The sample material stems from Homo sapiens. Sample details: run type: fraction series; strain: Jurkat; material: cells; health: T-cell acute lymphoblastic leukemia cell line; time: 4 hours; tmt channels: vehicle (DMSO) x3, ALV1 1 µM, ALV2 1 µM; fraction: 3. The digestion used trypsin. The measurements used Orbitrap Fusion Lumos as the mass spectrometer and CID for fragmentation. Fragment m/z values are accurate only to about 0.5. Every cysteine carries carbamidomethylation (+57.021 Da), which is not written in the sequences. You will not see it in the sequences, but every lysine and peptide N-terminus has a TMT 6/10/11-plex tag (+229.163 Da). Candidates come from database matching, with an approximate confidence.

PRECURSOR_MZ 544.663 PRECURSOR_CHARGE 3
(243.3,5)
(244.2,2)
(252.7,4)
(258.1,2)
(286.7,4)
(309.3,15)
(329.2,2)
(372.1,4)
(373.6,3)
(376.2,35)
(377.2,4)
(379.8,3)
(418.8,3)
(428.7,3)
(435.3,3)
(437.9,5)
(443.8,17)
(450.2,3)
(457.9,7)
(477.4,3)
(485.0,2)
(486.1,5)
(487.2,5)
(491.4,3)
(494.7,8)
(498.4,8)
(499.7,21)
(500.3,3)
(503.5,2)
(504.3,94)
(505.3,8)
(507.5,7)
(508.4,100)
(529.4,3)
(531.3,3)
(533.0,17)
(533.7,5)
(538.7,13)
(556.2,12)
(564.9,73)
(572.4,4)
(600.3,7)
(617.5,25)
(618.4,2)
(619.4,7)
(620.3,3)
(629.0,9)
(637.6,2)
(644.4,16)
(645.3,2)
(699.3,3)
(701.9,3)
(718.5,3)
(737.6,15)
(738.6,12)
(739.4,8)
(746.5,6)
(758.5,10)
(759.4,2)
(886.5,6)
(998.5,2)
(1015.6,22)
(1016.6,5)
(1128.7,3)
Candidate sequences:
* VTTINQEIQK | confident
Modifications: only the fixed ones
Molecular formula: C66[13C]8H128N16[15N]2O22
Calculated mass: 1630.9660 Da
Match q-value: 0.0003
Order not fixed by the main ion series: none
Ion assignments:
376.2 → y1
504.3 → y2
252.7 → y2^2
617.5 → y3
309.3 → y3^2
746.5 → y4
437.9 → y5^2
329.2 → b1
531.3 → b3
644.4 → b4
758.5 → b5
379.8 → b5^2
886.5 → b6
443.8 → b6^2
1015.6 → b7
508.4 → b7^2
1128.7 → b8
564.9 → b8^2
629.0 → b9^2
998.5 → b7-17
538.7 → prec-18^3
377.2 → y1+i
505.3 → y2+i
618.4 → y3+i
645.3 → b4+i
759.4 → b5+i
1016.6 → b7+i